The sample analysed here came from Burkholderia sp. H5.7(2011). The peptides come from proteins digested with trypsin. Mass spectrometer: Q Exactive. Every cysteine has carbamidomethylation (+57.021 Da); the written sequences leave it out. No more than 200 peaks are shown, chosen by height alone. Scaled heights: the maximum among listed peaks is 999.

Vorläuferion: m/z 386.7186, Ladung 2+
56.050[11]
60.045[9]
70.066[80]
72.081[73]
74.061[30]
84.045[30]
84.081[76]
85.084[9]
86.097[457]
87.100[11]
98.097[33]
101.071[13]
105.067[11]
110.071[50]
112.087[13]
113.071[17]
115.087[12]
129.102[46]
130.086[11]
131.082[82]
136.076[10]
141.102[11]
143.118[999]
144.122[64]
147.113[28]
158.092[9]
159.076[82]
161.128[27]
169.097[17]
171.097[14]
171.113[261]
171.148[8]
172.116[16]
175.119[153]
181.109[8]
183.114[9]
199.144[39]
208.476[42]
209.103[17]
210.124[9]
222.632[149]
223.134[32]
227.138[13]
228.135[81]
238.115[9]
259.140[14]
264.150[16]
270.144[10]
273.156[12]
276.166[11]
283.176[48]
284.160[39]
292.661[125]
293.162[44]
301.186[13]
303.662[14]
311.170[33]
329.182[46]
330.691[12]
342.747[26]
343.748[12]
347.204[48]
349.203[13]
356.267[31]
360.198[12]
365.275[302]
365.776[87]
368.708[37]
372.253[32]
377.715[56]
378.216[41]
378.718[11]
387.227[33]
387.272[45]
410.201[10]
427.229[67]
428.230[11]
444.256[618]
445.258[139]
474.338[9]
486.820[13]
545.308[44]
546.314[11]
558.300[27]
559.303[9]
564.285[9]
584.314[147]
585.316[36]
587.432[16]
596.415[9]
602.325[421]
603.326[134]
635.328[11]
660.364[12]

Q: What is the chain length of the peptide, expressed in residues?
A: 8 residues in total.

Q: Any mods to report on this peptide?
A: Modifications to report: none.

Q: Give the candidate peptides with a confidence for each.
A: GLGTPATR (near certain, 98%)

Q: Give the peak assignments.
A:
ion	m/z
y1	175.119
y2	276.166
y3	347.204
y4	444.256
y4^2	222.632
y5	545.308
y5^2	273.156
y6	602.325
b2	171.113
b3	228.135
b4	329.182
y1-17	158.092
y2-17	259.140
y4-17	427.229
y5-18^2	264.150
y6-18	584.314
y6-18^2	292.661
y7-18^2	349.203
b3-18	210.124
b4-18	311.170
a2	143.118
a4	301.186
parent-18^2	377.715
int. GT-28	131.082
int. PA-28	141.102
int. GT	159.076
int. PA	169.097
int. TPA	270.144
imm(P)	70.066
imm(T)	74.061
imm(L/I)	86.097
imm(R-17)	112.087
imm(L/I) M+1	87.100
a2 M+1	144.122
b2 M+1	172.116
y4^2 M+1	223.134
y6-18^2 M+1	293.162
parent-18^2 M+1	378.216
parent-18^2 M+2	378.718
y4-17 M+1	428.230
y4 M+1	445.258
y5 M+1	546.314
y6-18 M+1	585.316
y6 M+1	603.326

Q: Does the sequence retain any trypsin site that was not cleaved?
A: No site was missed.